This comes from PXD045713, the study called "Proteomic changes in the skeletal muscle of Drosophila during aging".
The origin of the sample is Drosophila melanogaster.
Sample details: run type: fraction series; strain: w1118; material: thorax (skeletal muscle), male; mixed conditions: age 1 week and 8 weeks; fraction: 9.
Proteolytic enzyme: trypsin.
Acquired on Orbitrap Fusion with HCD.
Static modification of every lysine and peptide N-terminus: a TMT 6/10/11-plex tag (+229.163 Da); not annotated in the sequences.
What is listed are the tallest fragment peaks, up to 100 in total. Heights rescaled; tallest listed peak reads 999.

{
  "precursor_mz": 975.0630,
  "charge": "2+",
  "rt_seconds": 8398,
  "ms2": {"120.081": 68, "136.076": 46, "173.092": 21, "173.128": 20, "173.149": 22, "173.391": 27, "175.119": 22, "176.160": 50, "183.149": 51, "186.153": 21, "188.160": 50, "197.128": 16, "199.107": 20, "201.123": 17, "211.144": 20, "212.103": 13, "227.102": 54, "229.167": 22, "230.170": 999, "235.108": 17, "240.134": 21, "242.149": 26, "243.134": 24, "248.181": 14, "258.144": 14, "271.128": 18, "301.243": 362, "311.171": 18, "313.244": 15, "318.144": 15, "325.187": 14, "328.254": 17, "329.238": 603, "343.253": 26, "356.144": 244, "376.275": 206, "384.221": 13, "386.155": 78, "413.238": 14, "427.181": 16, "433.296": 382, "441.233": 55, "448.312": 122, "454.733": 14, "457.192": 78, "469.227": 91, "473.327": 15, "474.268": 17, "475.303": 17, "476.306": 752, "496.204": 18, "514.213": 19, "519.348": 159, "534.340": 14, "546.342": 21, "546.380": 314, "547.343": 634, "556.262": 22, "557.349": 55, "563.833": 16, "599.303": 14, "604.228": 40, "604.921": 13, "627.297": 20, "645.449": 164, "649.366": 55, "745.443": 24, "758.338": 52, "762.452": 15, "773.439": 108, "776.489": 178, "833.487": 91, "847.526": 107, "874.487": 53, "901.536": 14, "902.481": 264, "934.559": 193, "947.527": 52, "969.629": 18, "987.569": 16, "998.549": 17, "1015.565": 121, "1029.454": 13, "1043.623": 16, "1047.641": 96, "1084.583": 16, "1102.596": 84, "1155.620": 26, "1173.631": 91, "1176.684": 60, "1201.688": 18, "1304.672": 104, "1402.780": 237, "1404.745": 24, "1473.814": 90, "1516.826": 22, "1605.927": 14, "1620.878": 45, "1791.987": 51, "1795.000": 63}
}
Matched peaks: y1 +K = 376.28; y2 +G = 433.30; y3 +L = 546.38; y4 +V = 645.45; y5 +M = 776.49; y6 +A = 847.53; y7 +S = 934.56; y8 +I = 1047.64; y9 +E = 1176.68; y11 +PE = 1402.78; y12 +A = 1473.81; y13 +F = 1620.88; b1 +V = 329.24; b2 +F = 476.31; b3 +A = 547.34; b5 +PE = 773.44; b6 +E = 902.48; b7 +I = 1015.57; b8 +S = 1102.60; b9 +A = 1173.63; b10 +M = 1304.67; b12 +VL = 1516.83; b8-H2O = 1084.58; b9-H2O = 1155.62; a1 = 301.24; a2 = 448.31; a3 = 519.35; a5 = 745.44; a6 = 874.49; a7 = 987.57; int. IS-CO = 173.13; int. PE-CO = 199.11; int. IS = 201.12; int. PE = 227.10; int. EI = 243.13; int. PEE = 356.14; int. APEE = 427.18; int. PEEI = 469.23; int. PEEIS = 556.26; int. PEEISA = 627.30; imm(F) = 120.08; whole tag = 230.17
Sequence: VFAPEEISAMVLGK
Posterior probability: 99%
Modified residues: only the fixed ones; Theoretical neutral mass: 1948.1109 Da; Explained intensity: 82%; Bonds covered: 12 of 13; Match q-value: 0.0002; Protein match: Endoplasmic reticulum chaperone BiP (Hsc70-3, P29844); Species: Drosophila melanogaster